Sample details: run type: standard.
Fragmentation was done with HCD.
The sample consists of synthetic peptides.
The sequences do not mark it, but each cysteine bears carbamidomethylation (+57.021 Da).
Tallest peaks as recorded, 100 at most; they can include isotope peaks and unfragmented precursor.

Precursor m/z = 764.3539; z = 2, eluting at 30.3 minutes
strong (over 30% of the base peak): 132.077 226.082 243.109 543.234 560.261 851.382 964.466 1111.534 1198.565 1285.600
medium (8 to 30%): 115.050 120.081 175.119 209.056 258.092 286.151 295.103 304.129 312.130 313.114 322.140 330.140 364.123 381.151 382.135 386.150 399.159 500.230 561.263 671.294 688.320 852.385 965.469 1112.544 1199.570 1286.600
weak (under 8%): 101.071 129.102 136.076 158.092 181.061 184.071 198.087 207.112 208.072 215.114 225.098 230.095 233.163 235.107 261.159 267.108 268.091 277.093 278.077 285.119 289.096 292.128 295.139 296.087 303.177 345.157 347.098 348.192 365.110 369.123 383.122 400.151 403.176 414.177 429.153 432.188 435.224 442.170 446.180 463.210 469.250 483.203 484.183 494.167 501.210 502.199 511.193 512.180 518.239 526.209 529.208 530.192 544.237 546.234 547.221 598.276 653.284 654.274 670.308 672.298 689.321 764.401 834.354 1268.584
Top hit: NQSSFIYQPCQR, probability 99%
Explained intensity: 75%
Backbone bonds with an ion: 10 of 11
Peaks accounted for:
101.071	Q immonium
120.081	F immonium
136.076	Y immonium
158.092	y1-NH3+
175.119	y1+
207.112	int. SF-CO
215.114	a2+
225.098	b2-H2O+
226.082	b2-NH3+
230.095	int. PC-CO
233.163	int. FI-CO
235.107	int. SF
243.109	b2+
258.092	int. PC
261.159	int. FI
286.151	y2-NH3+
289.096	int. CQ
292.128	int. YQ
303.177	y2+
304.129	int. SSF-H2O
312.130	b3-H2O+
313.114	b3-NH3+
322.140	int. SSF
330.140	b3+
348.192	int. SFI
386.150	int. QPC
399.159	b4-H2O+
400.151	b4-NH3+
435.224	int. SSFI
446.180	y3-NH3+
463.210	y3+
543.234	y4-NH3+
544.237	y4-NH3+ iso1
546.234	b5-H2O+
560.261	y4+
561.263	y4+ iso1
671.294	y5-NH3+
672.298	y5-NH3+ iso1
688.320	y5+
689.321	y5+ iso1
834.354	y6-NH3+
851.382	y6+
852.385	y6+ iso1
964.466	y7+
965.469	y7+ iso1
1111.534	y8+
1112.544	y8+ iso1
1198.565	y9+
1199.570	y9+ iso1
1285.600	y10+
1286.600	y10+ iso1